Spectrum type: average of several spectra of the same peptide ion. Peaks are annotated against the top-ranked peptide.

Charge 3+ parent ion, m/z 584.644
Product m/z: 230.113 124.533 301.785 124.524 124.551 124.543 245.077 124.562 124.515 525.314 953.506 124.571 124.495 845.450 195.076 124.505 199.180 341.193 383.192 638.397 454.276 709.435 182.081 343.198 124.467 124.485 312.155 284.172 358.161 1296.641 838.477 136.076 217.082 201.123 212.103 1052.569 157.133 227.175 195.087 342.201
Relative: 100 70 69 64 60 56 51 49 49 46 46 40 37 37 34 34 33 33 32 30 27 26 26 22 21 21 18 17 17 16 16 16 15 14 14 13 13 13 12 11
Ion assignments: y2 +HK at 284.17; y3 +G at 341.19; y4 +L at 454.28; y5 +A at 525.31; y6 +L at 638.40; y7 +A at 709.44; y8 +E at 838.48; y9 +D at 953.51; y10 +V at 1052.57; y12 +DE at 1296.64; b2 +TQ at 230.11; b3 +L at 343.20; b2-H2O at 212.10; LLD internal at 342.20; LDE internal at 358.16
Peptide: TQLLDEVDEALALGHK (high)
Elemental formula: C76H126N20O27 | Monoisotopic mass: 1750.9101 Da | Explained intensity: 33% | Stretches of unproven order: T1-Q2, D5-E6, H15-K16

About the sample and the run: Sampled organism(s): Escherichia coli. The fragmentation method was HCD.